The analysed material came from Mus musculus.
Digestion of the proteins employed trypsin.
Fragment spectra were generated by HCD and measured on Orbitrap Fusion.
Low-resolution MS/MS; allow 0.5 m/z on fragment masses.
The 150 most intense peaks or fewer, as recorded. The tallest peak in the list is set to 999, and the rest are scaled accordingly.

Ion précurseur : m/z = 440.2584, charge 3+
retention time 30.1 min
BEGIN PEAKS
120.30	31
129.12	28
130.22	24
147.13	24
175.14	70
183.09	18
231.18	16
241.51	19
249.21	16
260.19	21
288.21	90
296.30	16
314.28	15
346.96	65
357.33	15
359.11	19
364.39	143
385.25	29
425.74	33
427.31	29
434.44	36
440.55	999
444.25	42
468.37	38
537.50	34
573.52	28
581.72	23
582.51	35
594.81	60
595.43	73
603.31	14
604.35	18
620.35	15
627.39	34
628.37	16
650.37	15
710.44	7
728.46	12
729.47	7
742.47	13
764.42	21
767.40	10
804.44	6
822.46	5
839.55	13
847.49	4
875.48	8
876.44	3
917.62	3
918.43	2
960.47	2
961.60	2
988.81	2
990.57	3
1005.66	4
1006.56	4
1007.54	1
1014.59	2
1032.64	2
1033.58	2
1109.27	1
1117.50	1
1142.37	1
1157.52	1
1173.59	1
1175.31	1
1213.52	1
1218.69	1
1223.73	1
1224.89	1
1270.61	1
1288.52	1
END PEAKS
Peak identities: 175.14 y1 +R, 444.25 y3 +LR, 296.30 y4++ +F, 346.96 y5++ +T, 364.39 y8+++ +RLE, 603.31 y9++ +D, 385.25 b3 +LDR, 627.39 b5 +LE, 728.46 b6 +T, 875.48 b7 +F, 427.31 y3-NH3, 804.44 y6-NH3, 710.44 b6-H2O, 357.33 a3, 847.49 a7, 434.44 prec-H2O+++, 120.30 immonium F, 628.37 b5 13C, 876.44 b7 13C
First choice: LDRLETFLRR
Confidence: 99%
Runners-up: none found
Formula: C58H99N19O16
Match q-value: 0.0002
Protein match: Supervillin (Svil, Q8K4L3)
Taxon: Mus musculus
Measured neutral mass: 1317.753 Da